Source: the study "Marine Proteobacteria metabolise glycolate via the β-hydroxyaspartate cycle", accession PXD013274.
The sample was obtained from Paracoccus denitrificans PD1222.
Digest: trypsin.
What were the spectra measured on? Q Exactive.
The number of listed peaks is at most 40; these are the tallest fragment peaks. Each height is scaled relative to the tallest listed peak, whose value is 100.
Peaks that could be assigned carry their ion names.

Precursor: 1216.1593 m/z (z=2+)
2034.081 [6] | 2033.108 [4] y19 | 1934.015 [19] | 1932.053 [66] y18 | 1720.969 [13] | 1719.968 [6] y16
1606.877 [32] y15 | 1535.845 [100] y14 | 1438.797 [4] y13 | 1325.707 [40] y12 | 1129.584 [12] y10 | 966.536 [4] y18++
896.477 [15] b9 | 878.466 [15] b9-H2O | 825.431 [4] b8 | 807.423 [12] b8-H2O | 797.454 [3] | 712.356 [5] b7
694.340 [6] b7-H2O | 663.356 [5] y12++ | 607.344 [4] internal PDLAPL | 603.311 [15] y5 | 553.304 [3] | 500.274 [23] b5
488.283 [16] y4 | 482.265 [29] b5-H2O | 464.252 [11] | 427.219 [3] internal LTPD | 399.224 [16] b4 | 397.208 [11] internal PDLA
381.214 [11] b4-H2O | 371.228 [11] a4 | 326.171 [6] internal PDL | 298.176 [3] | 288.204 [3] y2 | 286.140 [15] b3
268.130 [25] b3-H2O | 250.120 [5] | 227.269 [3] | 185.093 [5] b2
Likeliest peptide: PSTLTPDLAPLPVGLQLDDAELR
Match confidence: 0.99
Modifications: none | Formula: C108H179N27O36 | Backbone bonds with an ion: 13 of 22 | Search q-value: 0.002 | Source protein: DUF2125 domain-containing protein (Pden_1407, A1B1W4) | Taxon: Paracoccus denitrificans